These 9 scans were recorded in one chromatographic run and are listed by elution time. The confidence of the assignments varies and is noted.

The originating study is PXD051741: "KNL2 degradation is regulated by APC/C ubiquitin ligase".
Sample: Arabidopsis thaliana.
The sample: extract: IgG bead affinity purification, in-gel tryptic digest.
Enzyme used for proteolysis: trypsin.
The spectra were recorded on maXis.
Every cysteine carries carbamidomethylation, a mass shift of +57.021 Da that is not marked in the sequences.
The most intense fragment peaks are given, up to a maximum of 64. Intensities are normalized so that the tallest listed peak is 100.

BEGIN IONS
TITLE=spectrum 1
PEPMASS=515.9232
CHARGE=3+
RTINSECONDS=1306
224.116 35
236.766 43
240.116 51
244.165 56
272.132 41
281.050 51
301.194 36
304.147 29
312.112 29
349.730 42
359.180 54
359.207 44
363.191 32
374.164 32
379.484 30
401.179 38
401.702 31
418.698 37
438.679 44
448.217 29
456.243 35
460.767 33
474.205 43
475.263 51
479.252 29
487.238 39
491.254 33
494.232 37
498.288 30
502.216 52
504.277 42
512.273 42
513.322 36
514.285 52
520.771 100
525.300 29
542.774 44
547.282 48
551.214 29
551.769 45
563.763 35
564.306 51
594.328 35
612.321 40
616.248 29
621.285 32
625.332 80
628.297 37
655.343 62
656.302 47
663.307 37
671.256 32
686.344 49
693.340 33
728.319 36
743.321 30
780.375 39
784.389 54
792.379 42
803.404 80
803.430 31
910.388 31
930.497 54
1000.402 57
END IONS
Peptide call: no confident match

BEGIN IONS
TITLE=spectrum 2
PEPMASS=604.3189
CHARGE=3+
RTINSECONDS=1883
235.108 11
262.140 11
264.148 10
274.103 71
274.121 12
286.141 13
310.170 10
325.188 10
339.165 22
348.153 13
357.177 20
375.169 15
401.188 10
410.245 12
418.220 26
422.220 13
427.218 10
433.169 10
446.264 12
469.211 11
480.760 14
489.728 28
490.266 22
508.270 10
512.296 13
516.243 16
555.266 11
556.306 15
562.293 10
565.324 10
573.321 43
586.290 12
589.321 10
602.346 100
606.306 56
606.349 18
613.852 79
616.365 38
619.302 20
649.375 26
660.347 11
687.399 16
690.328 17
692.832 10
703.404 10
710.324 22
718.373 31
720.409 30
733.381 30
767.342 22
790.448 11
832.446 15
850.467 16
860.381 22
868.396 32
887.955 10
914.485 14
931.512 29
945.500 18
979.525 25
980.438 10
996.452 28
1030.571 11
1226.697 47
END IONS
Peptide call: no reliable match

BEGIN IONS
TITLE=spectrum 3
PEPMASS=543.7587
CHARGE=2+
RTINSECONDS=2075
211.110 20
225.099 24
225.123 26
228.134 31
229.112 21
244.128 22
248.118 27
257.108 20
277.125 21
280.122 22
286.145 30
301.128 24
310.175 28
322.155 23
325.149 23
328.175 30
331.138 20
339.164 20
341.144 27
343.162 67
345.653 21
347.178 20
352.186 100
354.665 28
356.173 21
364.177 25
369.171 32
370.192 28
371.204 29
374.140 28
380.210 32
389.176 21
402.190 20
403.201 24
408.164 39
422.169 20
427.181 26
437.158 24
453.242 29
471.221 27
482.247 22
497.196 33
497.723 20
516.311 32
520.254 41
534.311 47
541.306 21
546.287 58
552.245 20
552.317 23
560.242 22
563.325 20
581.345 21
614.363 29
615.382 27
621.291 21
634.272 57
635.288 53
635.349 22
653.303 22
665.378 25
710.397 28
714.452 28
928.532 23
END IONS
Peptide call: no peptide assigned

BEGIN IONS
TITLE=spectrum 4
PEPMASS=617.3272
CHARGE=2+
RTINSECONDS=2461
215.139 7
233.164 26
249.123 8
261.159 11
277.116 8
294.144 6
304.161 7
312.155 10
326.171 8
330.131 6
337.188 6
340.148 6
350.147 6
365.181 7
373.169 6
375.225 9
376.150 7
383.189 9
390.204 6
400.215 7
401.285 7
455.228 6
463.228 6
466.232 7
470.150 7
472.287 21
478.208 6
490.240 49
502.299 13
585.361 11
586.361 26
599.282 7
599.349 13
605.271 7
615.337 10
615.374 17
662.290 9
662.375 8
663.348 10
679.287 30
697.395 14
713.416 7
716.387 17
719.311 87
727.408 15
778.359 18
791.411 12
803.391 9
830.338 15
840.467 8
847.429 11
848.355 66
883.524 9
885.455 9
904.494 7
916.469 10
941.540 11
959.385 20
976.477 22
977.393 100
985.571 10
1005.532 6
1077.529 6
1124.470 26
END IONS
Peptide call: EVTLQVM(+15.99)LER
Confidence: 70%
Alternative assignments: none close
Assignments: 304.16 = y2 | 312.16 = b3-H2O | 400.22 = y3-NH3 | 599.35 = y5-CH4SO | 663.35 = y5 | 727.41 = y6-CH4SO | 791.41 = y6 | 904.49 = y7 | 941.54 = y8-CH4SO | 1005.53 = y8

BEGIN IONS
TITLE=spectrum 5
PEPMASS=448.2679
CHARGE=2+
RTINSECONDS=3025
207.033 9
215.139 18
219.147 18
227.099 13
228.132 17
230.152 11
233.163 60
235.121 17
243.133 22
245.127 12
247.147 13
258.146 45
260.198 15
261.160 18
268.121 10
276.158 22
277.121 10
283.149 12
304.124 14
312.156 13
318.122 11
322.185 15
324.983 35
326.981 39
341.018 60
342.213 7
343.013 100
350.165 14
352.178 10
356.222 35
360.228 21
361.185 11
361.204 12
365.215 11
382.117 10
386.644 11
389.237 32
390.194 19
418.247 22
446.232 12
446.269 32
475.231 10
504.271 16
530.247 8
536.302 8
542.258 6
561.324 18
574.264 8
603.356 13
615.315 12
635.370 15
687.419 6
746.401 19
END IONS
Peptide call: FLVFLEK
Confidence: 30%
Alternative assignments: none close
Assignments: 233.16 = a2 | 258.15 = y2-H2O | 261.16 = b2 | 276.16 = y2 | 342.21 = b3-H2O | 360.23 = b3 | 389.24 = y3 | 536.30 = y4 | 635.37 = y5

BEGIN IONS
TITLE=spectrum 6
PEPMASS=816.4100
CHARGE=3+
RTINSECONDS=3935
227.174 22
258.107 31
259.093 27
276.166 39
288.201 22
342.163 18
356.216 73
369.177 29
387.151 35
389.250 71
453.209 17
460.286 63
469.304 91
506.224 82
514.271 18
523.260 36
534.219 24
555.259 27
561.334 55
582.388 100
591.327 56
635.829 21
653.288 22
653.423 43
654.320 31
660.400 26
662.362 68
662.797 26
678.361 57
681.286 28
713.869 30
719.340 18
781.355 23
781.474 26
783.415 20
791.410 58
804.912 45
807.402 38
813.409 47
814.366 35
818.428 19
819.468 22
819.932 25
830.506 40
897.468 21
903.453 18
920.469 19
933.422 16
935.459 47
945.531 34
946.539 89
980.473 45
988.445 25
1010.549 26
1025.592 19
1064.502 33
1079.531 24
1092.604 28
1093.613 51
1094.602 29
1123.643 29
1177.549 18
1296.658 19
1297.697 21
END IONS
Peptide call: no reliable match

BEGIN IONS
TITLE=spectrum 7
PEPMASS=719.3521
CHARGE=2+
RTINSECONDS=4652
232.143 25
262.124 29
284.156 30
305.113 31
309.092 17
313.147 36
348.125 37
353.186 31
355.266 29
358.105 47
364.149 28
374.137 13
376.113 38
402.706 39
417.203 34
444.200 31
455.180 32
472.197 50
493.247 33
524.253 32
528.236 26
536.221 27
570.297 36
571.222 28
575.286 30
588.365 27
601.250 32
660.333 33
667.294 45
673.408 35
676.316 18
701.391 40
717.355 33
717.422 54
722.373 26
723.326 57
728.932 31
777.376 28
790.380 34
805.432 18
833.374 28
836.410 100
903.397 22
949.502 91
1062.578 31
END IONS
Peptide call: (+42.01)-MDSLLLEDFGQK
Confidence: 75%
Alternative assignments: none close
Assignments: 358.11 = b3-H2O | 376.11 = b3 | 723.33 = y6 | 836.41 = y7 | 1062.58 = y9

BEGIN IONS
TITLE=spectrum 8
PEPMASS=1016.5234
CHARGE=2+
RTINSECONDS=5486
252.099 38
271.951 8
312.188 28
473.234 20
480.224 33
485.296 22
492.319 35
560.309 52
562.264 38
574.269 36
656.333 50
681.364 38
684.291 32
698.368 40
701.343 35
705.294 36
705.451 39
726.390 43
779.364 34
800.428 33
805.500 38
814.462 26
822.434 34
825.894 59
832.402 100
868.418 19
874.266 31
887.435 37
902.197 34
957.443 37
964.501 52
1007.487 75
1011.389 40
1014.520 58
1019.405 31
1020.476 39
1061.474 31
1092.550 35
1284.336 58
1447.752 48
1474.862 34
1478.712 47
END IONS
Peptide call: unidentified

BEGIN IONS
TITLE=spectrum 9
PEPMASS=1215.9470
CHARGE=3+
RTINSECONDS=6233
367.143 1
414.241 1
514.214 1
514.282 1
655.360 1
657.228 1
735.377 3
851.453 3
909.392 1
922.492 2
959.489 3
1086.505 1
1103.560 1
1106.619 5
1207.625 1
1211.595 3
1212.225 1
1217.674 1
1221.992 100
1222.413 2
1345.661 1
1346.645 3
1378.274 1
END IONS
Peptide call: no confident match